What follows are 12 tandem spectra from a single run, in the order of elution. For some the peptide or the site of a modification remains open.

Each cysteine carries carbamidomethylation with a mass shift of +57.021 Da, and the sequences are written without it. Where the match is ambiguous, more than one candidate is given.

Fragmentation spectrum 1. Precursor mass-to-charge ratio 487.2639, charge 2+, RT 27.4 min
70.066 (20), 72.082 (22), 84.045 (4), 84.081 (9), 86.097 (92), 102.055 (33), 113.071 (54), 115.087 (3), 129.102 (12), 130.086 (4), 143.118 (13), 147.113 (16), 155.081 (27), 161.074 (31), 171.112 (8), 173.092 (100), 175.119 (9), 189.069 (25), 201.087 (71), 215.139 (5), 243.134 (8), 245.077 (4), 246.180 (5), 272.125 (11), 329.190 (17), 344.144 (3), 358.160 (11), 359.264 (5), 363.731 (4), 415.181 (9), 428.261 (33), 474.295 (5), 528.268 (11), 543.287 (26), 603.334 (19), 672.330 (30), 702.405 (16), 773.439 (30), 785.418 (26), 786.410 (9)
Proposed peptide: AEAVEDLVK - near certain
Annotation:
70.066 20 unknown
72.082 22 imm(V)
84.045 4 imm(E-H2O)
84.081 9 imm(K-NH3)
86.097 92 imm(L/I)
102.055 33 imm(E)
113.071 54 unknown
115.087 3 unknown
129.102 12 y1-H2O+
130.086 4 y1-NH3+
143.118 13 int AV-CO
147.113 16 y1+
155.081 27 unknown
161.074 31 unknown
171.112 8 int AV
173.092 100 a2+
175.119 9 unknown
189.069 25 unknown
201.087 71 b2+
215.139 5 unknown
243.134 8 unknown
245.077 4 int ED
246.180 5 y2+
272.125 11 b3+
329.190 17 unknown
344.144 3 int VED
358.160 11 int EDL
359.264 5 y3+
363.731 4 unknown
415.181 9 int AVED
428.261 33 unknown
474.295 5 y4+
528.268 11 unknown
543.287 26 unknown
603.334 19 y5+
672.330 30 unknown
702.405 16 y6+
773.439 30 y7+
785.418 26 unknown
786.410 9 unknown
Probably mixed in: GMLEDVGPR, charge 2, m/z 487.24; its peaks: 175.119 y1+ | 189.069 b2+ | 329.190 y3+ | 428.261 y4+ | 543.287 y5+ | 672.330 y6+ | 785.418 y7+

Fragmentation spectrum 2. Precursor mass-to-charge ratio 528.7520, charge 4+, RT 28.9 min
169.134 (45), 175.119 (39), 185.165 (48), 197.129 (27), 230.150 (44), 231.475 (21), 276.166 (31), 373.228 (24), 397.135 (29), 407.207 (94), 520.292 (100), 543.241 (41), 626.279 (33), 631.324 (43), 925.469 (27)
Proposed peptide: DM[+15.9949]RFEGDDKVPASQLMTR - very likely
Annotation:
169.134 45 int VP-CO
175.119 39 y1+
185.165 48 unknown
197.129 27 int VP
230.150 44 unknown
231.475 21 unknown
276.166 31 y2+
373.228 24 unknown
397.135 29 unknown
407.207 94 y3+
520.292 100 y4+
543.241 41 unknown
626.279 33 unknown
631.324 43 y5-NH3+
925.469 27 y16++

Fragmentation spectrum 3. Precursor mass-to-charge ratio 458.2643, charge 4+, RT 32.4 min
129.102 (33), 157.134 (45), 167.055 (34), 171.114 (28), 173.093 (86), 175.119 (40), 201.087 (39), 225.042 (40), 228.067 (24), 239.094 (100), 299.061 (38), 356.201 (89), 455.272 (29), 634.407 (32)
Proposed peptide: RQAVTNPTNTLFAIKR - very likely
Annotation:
129.102 33 unknown
157.134 45 unknown
167.055 34 unknown
171.114 28 unknown
173.093 86 unknown
175.119 40 y1+
201.087 39 unknown
225.042 40 unknown
228.067 24 unknown
239.094 100 unknown
299.061 38 unknown
356.201 89 b3+
455.272 29 b4+
634.407 32 y5+

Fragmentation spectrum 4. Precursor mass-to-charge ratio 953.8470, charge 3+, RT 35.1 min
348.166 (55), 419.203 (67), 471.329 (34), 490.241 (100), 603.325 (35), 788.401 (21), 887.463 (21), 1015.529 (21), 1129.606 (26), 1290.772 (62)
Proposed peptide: [-17.0265]-QVHAALANVGAPDAEAAPTPKEPAVPVKK - very likely
Annotation:
348.166 55 b3+
419.203 67 b4+
471.329 34 y4+
490.241 100 b5+
603.325 35 b6+
788.401 21 b8+
887.463 21 b9+
1015.529 21 b11+
1129.606 26 unknown
1290.772 62 y12+

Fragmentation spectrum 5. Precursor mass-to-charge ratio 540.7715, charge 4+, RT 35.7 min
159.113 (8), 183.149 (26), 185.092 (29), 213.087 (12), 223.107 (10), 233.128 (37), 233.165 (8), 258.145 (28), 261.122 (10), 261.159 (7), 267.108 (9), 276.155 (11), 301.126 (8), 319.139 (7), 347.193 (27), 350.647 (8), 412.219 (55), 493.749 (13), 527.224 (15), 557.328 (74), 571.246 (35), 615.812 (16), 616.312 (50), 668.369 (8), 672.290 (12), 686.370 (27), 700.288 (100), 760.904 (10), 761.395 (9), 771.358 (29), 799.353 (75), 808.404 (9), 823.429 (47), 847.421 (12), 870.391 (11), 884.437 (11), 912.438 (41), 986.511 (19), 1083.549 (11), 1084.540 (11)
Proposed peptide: ETSDREVIFPYHEPLAEK - very likely
Annotation:
159.113 8 unknown
183.149 26 unknown
185.092 29 unknown
213.087 12 b2-H2O+
223.107 10 unknown
233.128 37 int PY-CO
233.165 8 int IF-CO
258.145 28 y2-H2O+
261.122 10 int PY
261.159 7 int IF
267.108 9 int HE
276.155 11 y2+
301.126 8 unknown
319.139 7 unknown
347.193 27 y3+
350.647 8 b6-H2O++
412.219 55 y7++
493.749 13 y8++
527.224 15 int PYHE
557.328 74 y5+
571.246 35 b5-H2O+
615.812 16 y10++
616.312 50 unknown
668.369 8 unknown
672.290 12 unknown
686.370 27 y6+
700.288 100 b6-H2O+
760.904 10 unknown
761.395 9 unknown
771.358 29 unknown
799.353 75 b7-H2O+
808.404 9 unknown
823.429 47 y7+
847.421 12 unknown
870.391 11 unknown
884.437 11 unknown
912.438 41 b8-H2O+
986.511 19 unknown
1083.549 11 y9+
1084.540 11 unknown

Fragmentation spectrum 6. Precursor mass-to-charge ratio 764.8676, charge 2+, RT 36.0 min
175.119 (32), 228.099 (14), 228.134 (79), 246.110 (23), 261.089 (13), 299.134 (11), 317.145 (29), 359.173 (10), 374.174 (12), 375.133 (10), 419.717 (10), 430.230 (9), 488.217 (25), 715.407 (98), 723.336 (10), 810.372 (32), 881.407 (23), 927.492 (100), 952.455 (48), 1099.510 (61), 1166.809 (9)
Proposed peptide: SSAALFAASYEAGQR - very likely
Annotation:
175.119 32 y1+
228.099 14 b3-H2O+
228.134 79 unknown
246.110 23 b3+
261.089 13 unknown
299.134 11 b4-H2O+
317.145 29 b4+
359.173 10 unknown
374.174 12 unknown
375.133 10 unknown
419.717 10 unknown
430.230 9 b5+
488.217 25 unknown
715.407 98 unknown
723.336 10 y6+
810.372 32 y7+
881.407 23 y8+
927.492 100 unknown
952.455 48 y9+
1099.510 61 y10+
1166.809 9 unknown

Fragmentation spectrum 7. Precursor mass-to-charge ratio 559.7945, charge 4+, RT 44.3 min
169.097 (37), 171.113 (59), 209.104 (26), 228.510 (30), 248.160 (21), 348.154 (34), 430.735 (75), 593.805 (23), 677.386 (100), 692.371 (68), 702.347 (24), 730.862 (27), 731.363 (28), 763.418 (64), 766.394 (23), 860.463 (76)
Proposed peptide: HADLTSVVTHGGLDGVTSQLTK - toss-up
Annotation:
169.097 37 unknown
171.113 59 unknown
209.104 26 b2+
228.510 30 unknown
248.160 21 y2+
348.154 34 unknown
430.735 75 unknown
593.805 23 unknown
677.386 100 y6+
692.371 68 unknown
702.347 24 b14++
730.862 27 b15++
731.363 28 b15++ isotope
763.418 64 unknown
766.394 23 unknown
860.463 76 unknown

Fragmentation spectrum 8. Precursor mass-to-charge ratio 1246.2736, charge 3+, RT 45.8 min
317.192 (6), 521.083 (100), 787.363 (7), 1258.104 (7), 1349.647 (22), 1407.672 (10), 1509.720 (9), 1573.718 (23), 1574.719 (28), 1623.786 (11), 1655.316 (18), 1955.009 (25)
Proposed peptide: VAADAPAESLNPSNTNDVVAKVPM[+15.9949]GGQAEVDAAVDAAR - toss-up
Annotation:
317.192 6 y3+
521.083 100 unknown
787.363 7 y16++
1258.104 7 unknown
1349.647 22 y27++
1407.672 10 unknown
1509.720 9 y16-CH4SO+
1573.718 23 y16+
1574.719 28 y16+ isotope
1623.786 11 unknown
1655.316 18 y33++
1955.009 25 unknown

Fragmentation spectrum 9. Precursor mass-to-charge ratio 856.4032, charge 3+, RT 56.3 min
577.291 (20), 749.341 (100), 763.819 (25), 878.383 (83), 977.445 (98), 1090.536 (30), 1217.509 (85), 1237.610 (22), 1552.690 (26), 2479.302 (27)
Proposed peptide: LADCAGSAVDGAELFIVEGDSAGGSAK - very likely
Annotation:
577.291 20 y7+
749.341 100 y9+
763.819 25 unknown
878.383 83 y10+
977.445 98 y11+
1090.536 30 y12+
1217.509 85 b13+
1237.610 22 y13+
1552.690 26 unknown
2479.302 27 unknown

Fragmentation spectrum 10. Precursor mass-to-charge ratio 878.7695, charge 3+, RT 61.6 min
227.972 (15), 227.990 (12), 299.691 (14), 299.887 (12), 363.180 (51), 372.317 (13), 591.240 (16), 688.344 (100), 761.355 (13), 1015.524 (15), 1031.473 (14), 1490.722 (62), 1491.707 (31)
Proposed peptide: QIQSLEQM[+15.9949]GIPAGSYDLVPLDGMR - toss-up
Annotation:
227.972 15 unknown
227.990 12 unknown
299.691 14 unknown
299.887 12 unknown
363.180 51 y3+
372.317 13 unknown
591.240 16 int PAGSYD
688.344 100 y6+
761.355 13 unknown
1015.524 15 y9+
1031.473 14 b9+
1490.722 62 y14+
1491.707 31 unknown

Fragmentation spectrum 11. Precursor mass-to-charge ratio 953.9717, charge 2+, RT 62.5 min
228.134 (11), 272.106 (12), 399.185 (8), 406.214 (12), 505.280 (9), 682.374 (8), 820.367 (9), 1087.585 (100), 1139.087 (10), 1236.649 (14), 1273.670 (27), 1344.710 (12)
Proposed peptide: GDLNYAWPTAEIAVMGAK - very likely
Annotation:
228.134 11 int LN
272.106 12 unknown
399.185 8 unknown
406.214 12 y4+
505.280 9 y5+
682.374 8 unknown
820.367 9 b7+
1087.585 100 y11+
1139.087 10 unknown
1236.649 14 unknown
1273.670 27 y12+
1344.710 12 y13+

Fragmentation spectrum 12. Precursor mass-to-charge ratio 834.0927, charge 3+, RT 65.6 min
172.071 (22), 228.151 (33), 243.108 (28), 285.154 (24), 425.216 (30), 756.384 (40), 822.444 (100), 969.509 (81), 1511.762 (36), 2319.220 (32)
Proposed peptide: GNATVVNAYVPLANM[+15.9949]FGYVNTLR - toss-up
Annotation:
172.071 22 b2+
228.151 33 unknown
243.108 28 b3+
285.154 24 int VNA
425.216 30 b5-H2O+
756.384 40 y13++
822.444 100 y7+
969.509 81 y8+
1511.762 36 y13+
2319.220 32 unknown

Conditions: Source species: Caulobacter vibrioides. The study maps protein interaction partners of the cell-division regulator DipM and its autolysin targets in Caulobacter crescentus by crosslinking co-immunoprecipitation and mass spectrometry. These runs belong to the SdpA-FLAG bait experiment, in which the FLAG-tagged lytic transglycosylase SdpA is compared with an untagged SdpA control strain. Recorded for this sample: strain: NA1000 derivative; material: cells; extract: anti-FLAG co-immunoprecipitation after formaldehyde crosslinking. The protease used was trypsin. Acquired on Q Exactive Plus with HCD.